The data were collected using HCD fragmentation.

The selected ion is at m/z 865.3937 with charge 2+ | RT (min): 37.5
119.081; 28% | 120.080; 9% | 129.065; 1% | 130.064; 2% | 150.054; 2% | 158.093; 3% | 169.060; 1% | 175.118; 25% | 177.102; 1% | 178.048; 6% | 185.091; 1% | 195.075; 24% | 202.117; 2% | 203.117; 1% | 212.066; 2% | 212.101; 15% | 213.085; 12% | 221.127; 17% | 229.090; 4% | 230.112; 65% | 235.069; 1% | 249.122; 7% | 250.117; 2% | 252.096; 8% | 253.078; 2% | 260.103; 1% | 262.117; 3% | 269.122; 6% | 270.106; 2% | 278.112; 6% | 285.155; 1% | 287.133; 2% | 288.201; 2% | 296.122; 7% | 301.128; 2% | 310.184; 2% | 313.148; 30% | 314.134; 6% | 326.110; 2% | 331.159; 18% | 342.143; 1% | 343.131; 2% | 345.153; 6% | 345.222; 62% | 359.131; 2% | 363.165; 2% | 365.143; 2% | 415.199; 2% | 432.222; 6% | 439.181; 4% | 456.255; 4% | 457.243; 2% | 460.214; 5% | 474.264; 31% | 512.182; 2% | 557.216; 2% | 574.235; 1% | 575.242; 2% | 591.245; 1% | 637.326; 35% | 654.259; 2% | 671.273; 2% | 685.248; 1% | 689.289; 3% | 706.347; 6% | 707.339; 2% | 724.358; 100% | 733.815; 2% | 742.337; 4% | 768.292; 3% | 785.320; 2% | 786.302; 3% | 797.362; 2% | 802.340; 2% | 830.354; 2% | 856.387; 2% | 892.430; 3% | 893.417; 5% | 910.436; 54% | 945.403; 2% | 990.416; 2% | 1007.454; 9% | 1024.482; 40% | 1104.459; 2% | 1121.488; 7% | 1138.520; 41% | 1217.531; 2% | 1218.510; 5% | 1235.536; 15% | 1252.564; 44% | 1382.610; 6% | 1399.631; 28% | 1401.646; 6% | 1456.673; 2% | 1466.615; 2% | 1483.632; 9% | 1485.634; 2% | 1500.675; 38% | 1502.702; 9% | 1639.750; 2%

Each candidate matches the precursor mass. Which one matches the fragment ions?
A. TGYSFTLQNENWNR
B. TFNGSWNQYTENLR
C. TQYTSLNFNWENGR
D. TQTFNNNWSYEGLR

TQTFNNNWSYEGLR, listed as D.

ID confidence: 99%
Peak annotations:
175.118: y1
288.201: y2
345.222: y3
474.264: y4
637.326: y5
724.358: y6
910.436: y7
1024.482: y8
1138.520: y9
1252.564: y10
1399.631: y11
1500.675: y12
230.112: b2
331.159: b3
158.093: y1-NH3
456.255: y4-H2O
457.243: y4-NH3
706.347: y6-H2O
892.430: y7-H2O
893.417: y7-NH3
1007.454: y8-NH3
1121.488: y9-NH3
1235.536: y10-NH3
1382.610: y11-NH3
212.101: b2-H2O
213.085: b2-NH3
313.148: b3-H2O
314.134: b3-NH3
460.214: b4-H2O
575.242: b5-NH3
689.289: b6-NH3
802.340: b7-H2O
202.117: a2
856.387: p-H2O++
221.127: internal TF-CO
229.090: internal NN
249.122: internal TF
262.117: internal FN
301.128: internal NW
343.131: internal NNN
345.153: internal TFN-H2O
363.165: internal TFN
120.080: imm F